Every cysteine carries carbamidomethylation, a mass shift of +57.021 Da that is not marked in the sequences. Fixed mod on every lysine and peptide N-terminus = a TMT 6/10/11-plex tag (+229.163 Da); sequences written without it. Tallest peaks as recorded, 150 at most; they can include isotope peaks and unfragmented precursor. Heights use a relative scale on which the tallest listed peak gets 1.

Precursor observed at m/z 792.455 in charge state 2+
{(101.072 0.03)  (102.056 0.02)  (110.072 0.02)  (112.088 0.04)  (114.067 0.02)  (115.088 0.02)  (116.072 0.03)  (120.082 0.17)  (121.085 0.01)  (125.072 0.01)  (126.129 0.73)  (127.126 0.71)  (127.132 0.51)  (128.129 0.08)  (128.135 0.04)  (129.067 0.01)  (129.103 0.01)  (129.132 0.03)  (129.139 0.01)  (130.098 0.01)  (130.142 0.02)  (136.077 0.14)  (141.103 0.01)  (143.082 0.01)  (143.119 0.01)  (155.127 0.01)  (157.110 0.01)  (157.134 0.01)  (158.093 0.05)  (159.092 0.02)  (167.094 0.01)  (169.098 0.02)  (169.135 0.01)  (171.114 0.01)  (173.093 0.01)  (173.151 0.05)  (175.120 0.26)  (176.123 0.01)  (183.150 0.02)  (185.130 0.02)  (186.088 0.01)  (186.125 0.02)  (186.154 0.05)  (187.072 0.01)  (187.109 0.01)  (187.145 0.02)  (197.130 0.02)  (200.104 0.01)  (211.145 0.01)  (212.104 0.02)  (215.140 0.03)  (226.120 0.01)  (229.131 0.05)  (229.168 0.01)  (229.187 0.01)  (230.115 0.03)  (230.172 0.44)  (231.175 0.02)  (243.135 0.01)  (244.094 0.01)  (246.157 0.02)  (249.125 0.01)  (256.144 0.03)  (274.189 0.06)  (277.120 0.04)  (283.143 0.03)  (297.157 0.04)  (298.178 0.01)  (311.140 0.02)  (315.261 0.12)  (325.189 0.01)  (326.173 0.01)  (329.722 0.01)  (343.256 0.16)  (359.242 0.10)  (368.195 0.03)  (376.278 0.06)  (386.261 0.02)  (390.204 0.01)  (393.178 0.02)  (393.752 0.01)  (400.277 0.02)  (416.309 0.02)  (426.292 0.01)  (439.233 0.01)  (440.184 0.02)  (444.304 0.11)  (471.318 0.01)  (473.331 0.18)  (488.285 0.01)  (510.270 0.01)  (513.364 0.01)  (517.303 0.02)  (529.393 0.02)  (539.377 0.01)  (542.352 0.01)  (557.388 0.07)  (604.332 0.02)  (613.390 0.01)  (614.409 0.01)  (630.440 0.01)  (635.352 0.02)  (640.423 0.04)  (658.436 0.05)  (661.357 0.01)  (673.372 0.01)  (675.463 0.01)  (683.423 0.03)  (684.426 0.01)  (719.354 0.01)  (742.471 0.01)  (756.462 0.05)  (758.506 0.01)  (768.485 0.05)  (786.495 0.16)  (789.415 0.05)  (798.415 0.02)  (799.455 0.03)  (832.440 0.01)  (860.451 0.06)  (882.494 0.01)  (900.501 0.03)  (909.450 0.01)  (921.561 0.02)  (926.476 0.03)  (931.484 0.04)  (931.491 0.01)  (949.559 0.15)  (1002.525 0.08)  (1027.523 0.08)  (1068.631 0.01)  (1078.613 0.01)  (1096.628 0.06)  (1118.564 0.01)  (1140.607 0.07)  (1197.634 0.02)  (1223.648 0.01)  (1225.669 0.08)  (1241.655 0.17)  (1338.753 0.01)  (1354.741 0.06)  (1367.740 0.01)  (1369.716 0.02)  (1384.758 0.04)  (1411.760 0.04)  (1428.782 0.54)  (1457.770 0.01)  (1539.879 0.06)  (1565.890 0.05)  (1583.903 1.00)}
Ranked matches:
#1 LTLTQYFELAR (prob. 0.99)
Modified residues: only the fixed ones | Formula: C71[13C]4H119N16[15N]O20 | Theoretical neutral mass: 1582.8922 Da | Explained intensity: 70% | Bonds covered: 10 of 10 | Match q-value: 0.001 | Taxon: Cupriavidus necator | Observed mass: 1582.895 Da
Annotated peaks: {"175.120": "y1", "246.157": "y2", "359.242": "y3", "488.285": "y4", "635.352": "y5", "798.415": "y6", "926.476": "y7", "1027.523": "y8", "1140.607": "y9", "1241.655": "y10", "343.256": "b1", "444.304": "b2", "557.388": "b3", "658.436": "b4", "786.495": "b5", "949.559": "b6", "1096.628": "b7", "1225.669": "b8", "1338.753": "b9", "157.110": "y1-H2O", "158.093": "y1-NH3", "229.131": "y2-NH3", "909.450": "y7-NH3", "1223.648": "y10-H2O", "426.292": "b2-H2O", "539.377": "b3-H2O", "640.423": "b4-H2O", "768.485": "b5-H2O", "1078.613": "b7-H2O", "315.261": "a1", "416.309": "a2", "529.393": "a3", "630.440": "a4", "921.561": "a6", "1068.631": "a7", "1583.903": "prec", "390.204": "int(FEL)", "393.178": "int(TQY)", "440.184": "int(YFE)", "101.072": "immonium Q", "102.056": "immonium E", "112.088": "immonium R-NH3", "120.082": "immonium F", "136.077": "immonium Y", "230.172": "tag ion", "126.129": "reporter", "127.126": "reporter", "127.132": "reporter", "128.129": "reporter", "128.135": "reporter", "129.132": "reporter", "129.139": "reporter", "130.142": "reporter", "121.085": "immonium F isotope", "176.123": "y1 isotope", "231.175": "tag ion isotope"}

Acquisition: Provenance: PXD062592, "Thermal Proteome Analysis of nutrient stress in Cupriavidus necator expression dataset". The sample was taken from Cupriavidus necator H16. Recorded for this sample: strain: H16; material: cells. Digestion enzyme: trypsin. Instrument used: Q Exactive. Fragment peaks have been charge-reduced to 1+ wherever their charge could be determined.